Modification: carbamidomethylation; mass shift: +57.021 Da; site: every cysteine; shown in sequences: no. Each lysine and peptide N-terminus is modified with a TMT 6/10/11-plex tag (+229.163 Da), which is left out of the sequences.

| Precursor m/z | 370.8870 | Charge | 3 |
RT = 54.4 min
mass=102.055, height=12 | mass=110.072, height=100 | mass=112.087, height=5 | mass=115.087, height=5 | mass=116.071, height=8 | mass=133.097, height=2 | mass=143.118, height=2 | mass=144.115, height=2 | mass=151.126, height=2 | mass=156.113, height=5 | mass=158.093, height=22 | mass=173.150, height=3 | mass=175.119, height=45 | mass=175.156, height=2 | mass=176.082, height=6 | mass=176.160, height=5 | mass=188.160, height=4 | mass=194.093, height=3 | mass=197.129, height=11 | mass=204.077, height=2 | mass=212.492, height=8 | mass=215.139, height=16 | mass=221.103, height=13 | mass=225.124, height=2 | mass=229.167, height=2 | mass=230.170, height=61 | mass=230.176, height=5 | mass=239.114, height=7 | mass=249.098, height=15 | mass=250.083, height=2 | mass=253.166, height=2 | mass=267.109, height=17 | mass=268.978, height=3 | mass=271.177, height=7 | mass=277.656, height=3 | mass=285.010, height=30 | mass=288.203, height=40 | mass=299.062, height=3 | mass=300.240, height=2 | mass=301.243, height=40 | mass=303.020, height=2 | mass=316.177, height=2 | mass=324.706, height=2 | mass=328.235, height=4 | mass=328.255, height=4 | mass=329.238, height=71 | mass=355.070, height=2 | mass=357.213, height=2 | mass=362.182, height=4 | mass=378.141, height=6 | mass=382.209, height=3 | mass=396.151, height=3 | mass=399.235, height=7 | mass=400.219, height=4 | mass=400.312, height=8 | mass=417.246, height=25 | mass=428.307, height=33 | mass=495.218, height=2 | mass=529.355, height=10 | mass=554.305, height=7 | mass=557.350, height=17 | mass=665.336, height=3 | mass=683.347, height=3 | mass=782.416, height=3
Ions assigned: 102.055 = immonium E | 110.072 = immonium H | 112.087 = immonium R-NH3 | 158.093 = y1-NH3 | 175.119 = y1 | 230.170 = intact tag | 239.114 = int EH-CO | 249.098 = int EH-H2O | 267.109 = int EH | 271.177 = y2-NH3 | 277.656 = y4 2+ | 288.203 = y2 | 301.243 = a1 | 329.238 = b1 | 378.141 = int EHE-H2O | 396.151 = int EHE | 399.235 = y3-H2O | 400.219 = y3-NH3 | 400.312 = a2 | 417.246 = y3 | 428.307 = b2 | 495.218 = int VEHE | 529.355 = a3 | 554.305 = y4 | 557.350 = b3 | 665.336 = y5-H2O | 683.347 = y5 | 782.416 = y6
Ranked matches:
* VVEHEIR, 99%
Elemental formula: C46[13C]4H84N13[15N]O14
Theoretical neutral mass: 1109.6396 Da
Error: -0.4 ppm
Intensity explained: 77%
Cleavages seen: 6 of 6
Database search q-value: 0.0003

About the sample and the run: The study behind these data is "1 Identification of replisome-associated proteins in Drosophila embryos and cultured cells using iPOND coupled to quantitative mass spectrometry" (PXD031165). The specimen is from Drosophila melanogaster. Recorded for this sample: material: whole embryos; time: 3-5 h after egg laying (post-MZT); extract: iPOND streptavidin pull-down of EdU-labelled nascent chromatin; multiplexed conditions: EdU pulse and thymidine chase replicates. For digestion, trypsin was used. Fragmentation was done with HCD.